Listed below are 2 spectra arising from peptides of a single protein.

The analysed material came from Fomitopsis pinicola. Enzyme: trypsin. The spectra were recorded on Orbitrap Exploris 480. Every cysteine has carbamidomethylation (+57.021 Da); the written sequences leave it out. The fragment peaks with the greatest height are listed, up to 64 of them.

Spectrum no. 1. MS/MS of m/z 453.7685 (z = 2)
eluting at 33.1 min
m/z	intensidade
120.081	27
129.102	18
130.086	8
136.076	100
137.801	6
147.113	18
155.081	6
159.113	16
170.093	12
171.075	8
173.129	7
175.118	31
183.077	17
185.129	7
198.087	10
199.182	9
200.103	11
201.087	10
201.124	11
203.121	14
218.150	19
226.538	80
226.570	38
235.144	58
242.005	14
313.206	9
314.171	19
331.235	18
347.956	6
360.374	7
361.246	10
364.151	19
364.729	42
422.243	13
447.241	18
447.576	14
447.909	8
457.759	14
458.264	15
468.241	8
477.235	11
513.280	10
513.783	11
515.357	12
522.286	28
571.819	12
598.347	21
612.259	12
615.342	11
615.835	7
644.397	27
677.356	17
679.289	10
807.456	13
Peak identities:
y1-H2O: 129.102
y1-NH3: 130.086
immonium Y: 136.076
y1: 147.113
y2-NH3: 201.124
y2: 218.150
a2: 235.144
internal EAI: 314.171
y3: 331.235
internal YEA: 364.151
internal YEAI: 477.235
y5: 515.357
y6: 644.397
y7: 807.456
Peptide candidates: {"VYEAIIAK": "99%"}

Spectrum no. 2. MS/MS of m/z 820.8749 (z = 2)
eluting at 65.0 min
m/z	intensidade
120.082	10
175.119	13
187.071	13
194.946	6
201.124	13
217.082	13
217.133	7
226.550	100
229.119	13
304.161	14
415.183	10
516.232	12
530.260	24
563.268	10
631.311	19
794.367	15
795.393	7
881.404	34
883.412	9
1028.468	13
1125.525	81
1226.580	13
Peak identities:
immonium F: 120.082
y1: 175.119
b2: 187.071
internal DL-CO: 201.124
internal DT: 217.082
internal DL: 229.119
y2: 304.161
b4: 415.183
b5: 516.232
y4: 530.260
y9++: 563.268
y5: 631.311
y6: 794.367
y7: 881.404
y8: 1028.468
y9: 1125.525
y10: 1226.580
Peptide candidates: {"ADLDTPFSYTPEER": "99%"}

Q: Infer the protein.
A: Sulfate adenylyltransferase (MET3, S8FH60, Fomitopsis schrenkii).

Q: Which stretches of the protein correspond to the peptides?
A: VYEAIIAK (244-251), ADLDTPFSYTPEER (439-452).

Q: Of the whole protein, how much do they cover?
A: Coverage 4% (22/575 residues).